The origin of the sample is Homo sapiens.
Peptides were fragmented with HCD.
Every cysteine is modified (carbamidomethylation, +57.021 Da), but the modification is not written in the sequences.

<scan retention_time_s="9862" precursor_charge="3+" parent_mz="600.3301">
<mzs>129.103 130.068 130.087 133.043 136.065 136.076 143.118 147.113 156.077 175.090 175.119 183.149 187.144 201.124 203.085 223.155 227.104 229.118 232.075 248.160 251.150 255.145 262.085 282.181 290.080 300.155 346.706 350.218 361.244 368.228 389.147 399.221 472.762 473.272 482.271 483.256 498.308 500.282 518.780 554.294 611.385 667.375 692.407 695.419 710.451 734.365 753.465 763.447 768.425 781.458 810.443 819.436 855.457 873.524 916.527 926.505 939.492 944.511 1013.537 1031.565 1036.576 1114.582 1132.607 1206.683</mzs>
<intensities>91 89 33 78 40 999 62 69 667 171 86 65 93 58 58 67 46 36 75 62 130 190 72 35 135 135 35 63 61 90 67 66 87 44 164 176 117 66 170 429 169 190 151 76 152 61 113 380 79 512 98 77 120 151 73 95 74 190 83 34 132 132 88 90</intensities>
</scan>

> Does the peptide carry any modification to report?
Negative.

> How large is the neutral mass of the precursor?
Applying (m/z − 1.00728) × 3 yields 1797.968 Da.

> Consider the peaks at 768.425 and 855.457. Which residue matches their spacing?
The gap equals 87.032 and corresponds to serine (S), which has a residue mass of 87.032.

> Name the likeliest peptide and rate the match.
  ETLRPLAYSTLADLVH [0.99]

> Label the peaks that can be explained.
* 156.077 = y1 +H
* 255.145 = y2 +V
* 368.228 = y3 +L
* 483.256 = y4 +D
* 554.294 = y5 +A
* 667.375 = y6 +L
* 768.425 = y7 +T
* 855.457 = y8 +S
* 500.282 = b4
* 781.458 = b7 +PLA
* 944.511 = b8 +Y
* 472.762 = b8++
* 1132.607 = b10 +ST
* 350.218 = y3-H2O
* 482.271 = b4-H2O
* 692.407 = b6-H2O
* 346.706 = b6-H2O++
* 763.447 = b7-H2O
* 926.505 = b8-H2O
* 1013.537 = b9-H2O
* 1114.582 = b10-H2O
* 753.465 = a7
* 916.527 = a8
* 201.124 = internal-DL-CO
* 229.118 = internal-DL
* 282.181 = internal-PLA
* 300.155 = internal-LAD
* 399.221 = internal-ADLV
* 136.076 = Y immonium

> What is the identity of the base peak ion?
It is Y immonium at m/z 136.076: the immonium ion of tyrosine.

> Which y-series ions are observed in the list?
y1, y2, y3, y4, y5, y6, y7 and y8.

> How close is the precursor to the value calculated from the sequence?
Since the calculated m/z is 600.3281, the error works out to +3.3 ppm.

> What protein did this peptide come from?
Transformation/transcription domain-associated protein (TRRAP, Q9Y4A5), residues 369 to 384.